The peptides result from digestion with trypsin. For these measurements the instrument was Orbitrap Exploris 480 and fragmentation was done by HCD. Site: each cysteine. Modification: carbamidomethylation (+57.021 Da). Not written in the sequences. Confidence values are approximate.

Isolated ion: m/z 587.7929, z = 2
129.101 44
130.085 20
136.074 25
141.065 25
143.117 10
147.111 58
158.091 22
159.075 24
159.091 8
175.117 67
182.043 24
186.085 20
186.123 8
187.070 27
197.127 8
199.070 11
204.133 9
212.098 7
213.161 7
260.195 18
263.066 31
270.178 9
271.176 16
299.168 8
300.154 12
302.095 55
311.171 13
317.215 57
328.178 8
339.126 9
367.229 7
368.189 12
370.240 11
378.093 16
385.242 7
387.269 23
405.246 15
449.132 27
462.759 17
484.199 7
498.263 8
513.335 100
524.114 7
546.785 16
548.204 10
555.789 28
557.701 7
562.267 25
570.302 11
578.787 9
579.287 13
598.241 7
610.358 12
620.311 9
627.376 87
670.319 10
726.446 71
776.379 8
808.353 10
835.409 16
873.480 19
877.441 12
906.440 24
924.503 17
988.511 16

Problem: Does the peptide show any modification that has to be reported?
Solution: Yes, modified as follows: oxidation on M4.

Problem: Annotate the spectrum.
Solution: 147.11 y(1), 260.20 y(2), 317.22 y(3), 513.34 y(5), 627.38 y(6), 726.45 y(7), 873.48 y(8), 988.51 y(9), 187.07 b(2), 302.10 b(3), 449.13 b(4), 548.20 b(5), 129.10 y(1)-H2O, 130.09 y(1)-NH3, 610.36 y(6)-NH3, 924.50 y(9)-CH4SO, 484.20 b(5)-CH4SO, 598.24 b(6)-CH4SO, 159.08 a(2), 555.79 prec-CH4SO^2, 578.79 prec-H2O^2, 197.13 int. PV, 263.07 int. DM(ox), 270.18 int. VGL, 311.17 int. VNP, 367.23 int. PVGL, 368.19 int. NPVG, 378.09 int. DDM(ox)

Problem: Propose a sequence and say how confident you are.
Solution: ADDM(ox)VNPVGLK, 0.99

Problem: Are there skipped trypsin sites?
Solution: No site was missed.

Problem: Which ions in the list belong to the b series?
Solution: b2, b3, b4 and b5.

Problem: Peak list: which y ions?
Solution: y1, y2, y3, y5, y6, y7, y8 and y9.